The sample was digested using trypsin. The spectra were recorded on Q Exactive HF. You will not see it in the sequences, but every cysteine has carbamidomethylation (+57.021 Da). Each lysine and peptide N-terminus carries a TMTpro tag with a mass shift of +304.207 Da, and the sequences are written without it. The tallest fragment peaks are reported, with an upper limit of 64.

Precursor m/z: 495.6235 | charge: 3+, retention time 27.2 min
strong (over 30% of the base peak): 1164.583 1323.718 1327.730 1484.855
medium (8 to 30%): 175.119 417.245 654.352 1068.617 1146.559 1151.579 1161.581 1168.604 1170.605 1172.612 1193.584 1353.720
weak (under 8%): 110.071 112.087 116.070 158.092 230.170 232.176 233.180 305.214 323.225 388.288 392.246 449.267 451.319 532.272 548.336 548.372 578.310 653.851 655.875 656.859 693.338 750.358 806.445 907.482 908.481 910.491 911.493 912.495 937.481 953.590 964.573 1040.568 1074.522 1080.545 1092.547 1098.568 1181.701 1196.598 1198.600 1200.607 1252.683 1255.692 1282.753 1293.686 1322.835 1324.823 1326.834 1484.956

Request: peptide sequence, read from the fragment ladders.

Precursor at m/z 495.6235 and 3+, hence neutral mass 1483.849 Da.

The y ions, taken from the C-terminus, build up from water plus a proton (19.018):
y1 175.119: +156.101 = R
y3 417.245: +242.126 = a gap that could be E + L/I
y4 532.272: +115.027 = D
y5 964.573: +432.301 = K(+304.21)
Subtracting the last y ion from MH+: 520.28 = a gap that could be D + T, or E + S, after taking off the terminal +304.21

b series, N-terminal end first, starting from the mass of a proton (1.007):
b1 392.246: +391.239 = S with the terminal +304.21
b3 953.590: +561.344 = a gap that could be E + K(+304.21)
b4 1068.617: +115.027 = D
b5 1181.701: +113.084 = L/I
From the last b ion to the whole peptide (MH+ - H2O): 285.14 = a gap that could be E + R, or V + W

Across the two ladders, b 392.246 to the complement of y 964.573: 129.04 = E
Across the two ladders, b 1181.701 to the complement of y 175.119: 129.04 = E

Peptide: SEKDLER | calculated mass: 1483.849 Da. Telling L from I takes more than these masses.

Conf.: very strong
Identified fragments: imm. R-NH3 at 112.09, y1-NH3 at 158.09, y1 at 175.12, cleaved tag at 305.21, b1 at 392.25, y3 at 417.25, y4 at 532.27, b6(2+) at 655.88, b3 at 953.59, y5 at 964.57, b4 at 1068.62, b5 at 1181.70, precursor at 1484.86